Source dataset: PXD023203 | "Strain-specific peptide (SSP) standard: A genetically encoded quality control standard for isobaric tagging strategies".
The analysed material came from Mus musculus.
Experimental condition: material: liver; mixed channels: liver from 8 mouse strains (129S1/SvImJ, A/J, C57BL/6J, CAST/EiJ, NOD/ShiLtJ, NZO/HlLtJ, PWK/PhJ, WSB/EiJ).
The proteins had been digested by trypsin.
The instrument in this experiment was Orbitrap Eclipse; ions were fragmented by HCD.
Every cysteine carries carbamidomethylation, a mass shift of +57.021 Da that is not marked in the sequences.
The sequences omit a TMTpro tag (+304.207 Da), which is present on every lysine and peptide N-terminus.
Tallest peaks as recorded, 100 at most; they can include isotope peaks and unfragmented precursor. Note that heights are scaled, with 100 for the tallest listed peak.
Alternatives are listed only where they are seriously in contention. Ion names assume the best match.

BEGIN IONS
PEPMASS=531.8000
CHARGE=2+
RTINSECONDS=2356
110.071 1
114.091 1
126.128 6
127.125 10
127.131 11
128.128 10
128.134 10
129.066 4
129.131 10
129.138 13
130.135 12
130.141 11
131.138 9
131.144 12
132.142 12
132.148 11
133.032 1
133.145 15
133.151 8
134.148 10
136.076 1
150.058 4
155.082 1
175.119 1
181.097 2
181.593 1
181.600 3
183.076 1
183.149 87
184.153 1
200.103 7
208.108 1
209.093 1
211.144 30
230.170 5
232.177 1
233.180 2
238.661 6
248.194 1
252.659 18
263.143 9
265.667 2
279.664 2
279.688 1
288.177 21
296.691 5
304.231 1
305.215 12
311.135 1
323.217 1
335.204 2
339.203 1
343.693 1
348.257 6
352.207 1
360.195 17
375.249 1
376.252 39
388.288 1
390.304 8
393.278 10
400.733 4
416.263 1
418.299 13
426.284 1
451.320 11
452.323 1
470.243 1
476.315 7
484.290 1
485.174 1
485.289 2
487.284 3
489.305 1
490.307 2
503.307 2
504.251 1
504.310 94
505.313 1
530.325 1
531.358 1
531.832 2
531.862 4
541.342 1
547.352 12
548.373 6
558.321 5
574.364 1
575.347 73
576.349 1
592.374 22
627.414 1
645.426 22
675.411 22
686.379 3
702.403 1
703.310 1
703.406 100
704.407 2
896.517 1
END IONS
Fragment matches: y1 +M at 150.058, y2 +I at 263.143, y3 +P at 360.195, b1 +A at 376.252, b2 +Q at 504.310, b3 +A at 575.347, b4 +Q at 703.406, y4-H2O at 470.243, b2-NH3 at 487.284, b3-NH3 at 558.321, b4-NH3 at 686.379, b6-NH3 at 896.517, a1 at 348.257, a2 at 476.315, a3 at 547.352, a4 at 675.411, internal PI-CO at 183.149, internal QA at 200.103, internal PI at 211.144, internal QPI at 339.203, whole tag at 305.215, reporter at 126.128, reporter at 127.125, reporter at 127.131, reporter at 128.128, reporter at 128.134, reporter at 129.131, reporter at 129.138, reporter at 130.135, reporter at 130.141, reporter at 131.138, reporter at 131.144, reporter at 132.142, reporter at 132.148, reporter at 133.145, reporter at 133.151, reporter at 134.148, internal PI-CO iso1 at 184.153, b2 iso1 at 505.313, b3 iso1 at 576.349, b4 iso1 at 704.407
Call: AQAQPIM
Estimated confidence: 99%
Elemental formula: C40[13C]7H80N10[15N]2O13S | Intensity explained: 77% | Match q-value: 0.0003 | Organism: Mus musculus | Observed mass: 1061.585 Da